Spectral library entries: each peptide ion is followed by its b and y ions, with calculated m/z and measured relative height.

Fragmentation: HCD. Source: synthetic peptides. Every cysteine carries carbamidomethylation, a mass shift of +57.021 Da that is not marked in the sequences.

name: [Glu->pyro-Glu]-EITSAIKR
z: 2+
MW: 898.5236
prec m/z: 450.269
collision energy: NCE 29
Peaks
175.12, int 29.0 (y1)
225.12, int 7.0 (b2)
244.17, int 8.0 (y4 2+)
287.69, int 52.0 (y5 2+)
303.21, int 39.0 (y2)
326.17, int 38.0 (b3)
338.21, int 100.0 (y6 2+)
394.75, int 4.0 (y7 2+)
413.20, int 7.0 (b4)
416.30, int 50.0 (y3)
484.24, int 10.0 (b5)
487.34, int 60.0 (y4)
574.37, int 74.0 (y5)
597.32, int 1.0 (b6)
675.41, int 42.0 (y6)

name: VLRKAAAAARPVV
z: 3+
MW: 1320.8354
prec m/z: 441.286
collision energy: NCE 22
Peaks
355.74, int 50.0 (b7 2+)
541.35, int 50.0 (y5)
602.89, int 50.0 (b12 2+)
612.38, int 100.0 (y6)

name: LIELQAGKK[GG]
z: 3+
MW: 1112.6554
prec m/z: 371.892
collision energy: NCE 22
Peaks
227.18, int 53.0 (b2)
259.16, int 2.0 (y4 2+)
323.19, int 12.0 (y5 2+)
356.22, int 27.0 (b3)
379.73, int 14.0 (y6 2+)
389.25, int 23.0 (y2)
444.25, int 23.0 (y7 2+)
446.27, int 52.0 (y3)
469.30, int 16.0 (b4)
500.79, int 30.0 (y8 2+)
517.31, int 100.0 (y4)
597.36, int 5.0 (b5)
645.37, int 40.0 (y5)
758.45, int 22.0 (y6)
887.49, int 6.0 (y7)

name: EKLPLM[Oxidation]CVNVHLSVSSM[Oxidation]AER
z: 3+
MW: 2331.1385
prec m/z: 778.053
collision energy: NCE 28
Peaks
175.12, int 7.1 (y1)
258.14, int 21.4 (b2)
371.23, int 57.1 (b3)
566.77, int 10.7 (y10 2+)
669.34, int 14.3 (b11 2+)
696.30, int 10.7 (y6)
725.88, int 10.7 (b12 2+)
795.37, int 7.1 (y7)
876.40, int 7.1 (y15 2+)
882.40, int 28.6 (y8)
981.47, int 100.0 (y17 2+)
995.48, int 17.9 (y9)
1038.01, int 17.9 (y18 2+)
1132.54, int 10.7 (y10)
1200.61, int 7.1 (b10)

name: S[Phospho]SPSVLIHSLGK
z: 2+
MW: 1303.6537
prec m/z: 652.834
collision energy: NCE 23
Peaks
147.11, int 3.0 (y1)
204.13, int 8.0 (y2)
255.04, int 1.0 (b2)
317.22, int 2.0 (y3)
352.09, int 2.0 (b3)
404.25, int 11.0 (y4)
439.12, int 2.0 (b4)
525.82, int 100.0 (y10 2+)
538.19, int 2.0 (b5)
541.31, int 17.0 (y5)
569.33, int 23.0 (y11 2+)
651.27, int 2.0 (b6)
654.39, int 16.0 (y6)
767.48, int 30.0 (y7)
866.55, int 8.0 (y8)
901.42, int 5.0 (b8)
953.58, int 15.0 (y9)
1050.63, int 5.0 (y10)
1101.53, int 5.0 (b10)

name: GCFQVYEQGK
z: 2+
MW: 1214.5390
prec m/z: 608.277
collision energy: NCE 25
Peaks
147.11, int 11.4 (y1)
204.13, int 20.0 (y2)
218.06, int 85.7 (b2)
332.19, int 20.0 (y3)
365.13, int 20.0 (b3)
493.19, int 17.1 (b4)
499.75, int 28.6 (y8 2+)
579.77, int 8.6 (y9 2+)
592.25, int 22.9 (b5)
624.30, int 100.0 (y5)
723.37, int 77.1 (y6)
755.32, int 5.7 (b6)
851.43, int 60.0 (y7)
884.36, int 5.7 (b7)
998.49, int 85.7 (y8)
1012.42, int 2.9 (b8)

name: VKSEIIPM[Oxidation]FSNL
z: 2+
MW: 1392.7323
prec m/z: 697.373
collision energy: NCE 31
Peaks
132.10, int 2.0 (y1)
228.17, int 12.0 (b2)
246.14, int 15.0 (y2)
315.20, int 2.0 (b3)
333.18, int 5.0 (y3)
384.24, int 4.0 (b7 2+)
444.25, int 8.0 (b4)
457.75, int 8.0 (b8 2+)
480.25, int 5.0 (y4)
531.29, int 1.0 (b9 2+)
557.33, int 29.0 (b5)
574.80, int 2.0 (b10 2+)
627.28, int 3.0 (y5)
670.41, int 84.0 (b6)
724.33, int 100.0 (y6)
767.47, int 2.0 (b7)
837.42, int 9.0 (y7)
914.50, int 11.0 (b8)
1061.57, int 6.0 (b9)
1148.60, int 5.0 (b10)
1262.64, int 2.0 (b11)